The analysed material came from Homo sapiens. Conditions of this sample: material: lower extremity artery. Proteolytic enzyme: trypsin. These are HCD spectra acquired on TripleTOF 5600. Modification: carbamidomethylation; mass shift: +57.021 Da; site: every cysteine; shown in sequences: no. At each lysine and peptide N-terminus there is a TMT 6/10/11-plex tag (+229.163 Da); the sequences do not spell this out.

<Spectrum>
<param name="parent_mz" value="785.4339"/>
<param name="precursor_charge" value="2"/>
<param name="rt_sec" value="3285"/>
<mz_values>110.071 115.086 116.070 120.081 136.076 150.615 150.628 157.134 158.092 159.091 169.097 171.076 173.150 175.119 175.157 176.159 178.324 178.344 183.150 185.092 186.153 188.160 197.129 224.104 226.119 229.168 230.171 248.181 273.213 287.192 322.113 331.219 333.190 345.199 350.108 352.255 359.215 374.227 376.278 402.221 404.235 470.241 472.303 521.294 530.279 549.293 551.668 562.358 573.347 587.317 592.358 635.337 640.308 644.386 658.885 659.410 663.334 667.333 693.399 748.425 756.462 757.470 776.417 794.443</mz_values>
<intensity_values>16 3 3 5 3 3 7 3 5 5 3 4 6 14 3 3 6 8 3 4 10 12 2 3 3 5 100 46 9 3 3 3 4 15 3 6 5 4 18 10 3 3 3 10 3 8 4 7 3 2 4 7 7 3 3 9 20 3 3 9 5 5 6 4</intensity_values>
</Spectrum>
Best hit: DGFNITTSEK (confidence 99%)
Mods: only the fixed ones
Formula: C63[13C]8H114N14[15N]2O23
Precursor error: +5.1 ppm
Bonds covered: 8 of 9
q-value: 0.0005
Source protein: Titin (TTN, Q8WZ42)
Location: 6949-6958
Precursor neutral mass: 1568.853 Da
Order not fixed by the main ion series: S8-E9
Marked peaks: 376.278: y1; 592.358: y3; 693.399: y4; 794.443: y5; 345.199: b1; 402.221: b2; 549.293: b3; 663.334: b4; 776.417: b5; 374.227: a2; 521.294: a3; 635.337: a4; 748.425: a5; 120.081: imm. F; 230.171: intact tag